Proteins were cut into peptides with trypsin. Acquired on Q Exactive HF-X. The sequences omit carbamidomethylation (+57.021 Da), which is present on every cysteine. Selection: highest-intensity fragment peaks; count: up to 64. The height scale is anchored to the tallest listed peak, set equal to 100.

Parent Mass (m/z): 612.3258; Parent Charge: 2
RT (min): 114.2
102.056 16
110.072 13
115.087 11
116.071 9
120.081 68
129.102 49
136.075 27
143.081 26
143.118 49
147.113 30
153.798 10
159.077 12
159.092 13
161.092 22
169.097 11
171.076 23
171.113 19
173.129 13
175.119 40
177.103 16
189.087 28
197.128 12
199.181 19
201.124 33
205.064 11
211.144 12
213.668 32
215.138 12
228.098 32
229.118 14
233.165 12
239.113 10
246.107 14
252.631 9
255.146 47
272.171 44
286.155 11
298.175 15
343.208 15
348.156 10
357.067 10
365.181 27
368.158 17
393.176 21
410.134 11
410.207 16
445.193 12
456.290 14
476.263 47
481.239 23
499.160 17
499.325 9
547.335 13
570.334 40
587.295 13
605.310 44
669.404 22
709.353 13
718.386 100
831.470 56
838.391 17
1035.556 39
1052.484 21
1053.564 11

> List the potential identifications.
STGFILEGFPR
Match confidence: near certain

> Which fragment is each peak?
175.119 [y1] | 272.171 [y2] | 476.263 [y4] | 718.386 [y6] | 831.470 [y7] | 1035.556 [y9] | 189.087 [b2] | 246.107 [b3] | 393.176 [b4] | 255.146 [y2-NH3] | 587.295 [y5-H2O] | 171.076 [b2-H2O] | 228.098 [b3-H2O] | 161.092 [a2] | 365.181 [a4] | 159.077 [internal TG] | 102.056 [immonium E] | 120.081 [immonium F]